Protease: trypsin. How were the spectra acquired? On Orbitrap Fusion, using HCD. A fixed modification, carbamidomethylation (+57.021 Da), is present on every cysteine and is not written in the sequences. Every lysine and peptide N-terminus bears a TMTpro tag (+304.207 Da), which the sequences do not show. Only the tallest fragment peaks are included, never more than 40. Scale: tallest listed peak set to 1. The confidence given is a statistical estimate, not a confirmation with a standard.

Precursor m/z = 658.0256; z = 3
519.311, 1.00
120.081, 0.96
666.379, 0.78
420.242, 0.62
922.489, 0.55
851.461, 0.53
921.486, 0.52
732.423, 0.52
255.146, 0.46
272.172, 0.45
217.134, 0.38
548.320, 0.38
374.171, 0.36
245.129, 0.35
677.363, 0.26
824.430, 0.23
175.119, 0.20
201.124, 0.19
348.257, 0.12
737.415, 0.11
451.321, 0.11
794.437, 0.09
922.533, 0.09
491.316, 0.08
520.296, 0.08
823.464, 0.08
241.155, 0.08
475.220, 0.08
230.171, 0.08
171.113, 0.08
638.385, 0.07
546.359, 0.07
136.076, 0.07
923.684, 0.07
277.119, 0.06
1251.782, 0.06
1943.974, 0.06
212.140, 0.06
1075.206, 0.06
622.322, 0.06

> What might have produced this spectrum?
#1 DVFAGGVTPFELYPR (99%)

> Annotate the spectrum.
immonium F = 120.081, immonium Y = 136.076, y1 = 175.119, VT internal = 201.124, PF-CO internal = 217.134, PF internal = 245.129, y2-NH3 = 255.146, y2 = 272.172, FE internal = 277.119, PFE internal = 374.171, b1 = 420.242, TPFE internal = 475.220, a2 = 491.316, b2 = 519.311, y4 = 548.320, a3 = 638.385, b3 = 666.379, y5 = 677.363, b4 = 737.415, b5 = 794.437, a6 = 823.464, y6 = 824.430, b6 = 851.461, y7 = 921.486, y7 isotope = 922.489